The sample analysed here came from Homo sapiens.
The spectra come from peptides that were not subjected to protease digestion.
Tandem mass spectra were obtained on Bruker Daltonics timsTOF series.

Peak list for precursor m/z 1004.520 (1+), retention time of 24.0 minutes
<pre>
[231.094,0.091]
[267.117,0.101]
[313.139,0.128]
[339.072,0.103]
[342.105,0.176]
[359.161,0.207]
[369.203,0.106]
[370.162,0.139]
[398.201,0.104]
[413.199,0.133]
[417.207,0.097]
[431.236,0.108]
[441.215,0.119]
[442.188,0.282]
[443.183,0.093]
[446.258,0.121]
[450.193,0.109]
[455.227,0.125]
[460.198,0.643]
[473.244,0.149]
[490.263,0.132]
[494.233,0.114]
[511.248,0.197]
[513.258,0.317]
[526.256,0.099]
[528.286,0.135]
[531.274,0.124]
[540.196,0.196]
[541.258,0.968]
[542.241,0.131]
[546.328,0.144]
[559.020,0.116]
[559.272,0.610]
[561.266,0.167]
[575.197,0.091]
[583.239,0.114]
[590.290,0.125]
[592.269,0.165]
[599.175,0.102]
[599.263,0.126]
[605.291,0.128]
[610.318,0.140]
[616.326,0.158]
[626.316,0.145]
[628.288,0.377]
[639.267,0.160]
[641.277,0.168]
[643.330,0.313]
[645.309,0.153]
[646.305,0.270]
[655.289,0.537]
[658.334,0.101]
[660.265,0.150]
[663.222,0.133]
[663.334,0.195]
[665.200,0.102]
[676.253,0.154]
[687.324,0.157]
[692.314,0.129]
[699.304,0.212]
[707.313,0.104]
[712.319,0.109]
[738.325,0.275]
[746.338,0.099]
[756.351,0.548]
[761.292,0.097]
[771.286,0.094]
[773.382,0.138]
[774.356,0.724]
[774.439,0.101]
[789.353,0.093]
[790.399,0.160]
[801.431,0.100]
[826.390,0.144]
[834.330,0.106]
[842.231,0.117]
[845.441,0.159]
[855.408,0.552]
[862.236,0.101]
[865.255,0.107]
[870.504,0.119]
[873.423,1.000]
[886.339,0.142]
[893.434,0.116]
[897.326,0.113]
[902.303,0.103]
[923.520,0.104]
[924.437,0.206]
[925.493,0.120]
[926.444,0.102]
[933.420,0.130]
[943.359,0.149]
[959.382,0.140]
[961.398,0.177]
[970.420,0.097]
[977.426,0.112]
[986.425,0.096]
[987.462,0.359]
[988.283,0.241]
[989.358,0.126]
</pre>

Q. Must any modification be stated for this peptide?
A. No, there is none to report.

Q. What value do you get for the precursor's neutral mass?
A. Taking the proton mass 1.00728 off the m/z and then multiplying by 1 gives 1003.513 Da.

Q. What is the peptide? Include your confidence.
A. TEQTVSQVL
How sure: almost certain

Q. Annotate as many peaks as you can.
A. 231.094: b2; 359.161: b3; 442.188: b4-H2O; 443.183: b4-NH3; 446.258: y4; 460.198: b4; 528.286: y5-NH3; 531.274: a5; 541.258: b5-H2O; 542.241: b5-NH3; 559.272: b5; 628.288: b6-H2O; 646.305: b6; 756.351: b7-H2O; 774.356: b7; 774.439: y7; 845.441: a8; 855.408: b8-H2O; 873.423: b8; 987.462: precursor-NH3

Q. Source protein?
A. Coatomer subunit zeta-1 (COPZ1, P61923), residues 156 to 164.

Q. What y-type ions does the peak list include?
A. y4 and y7.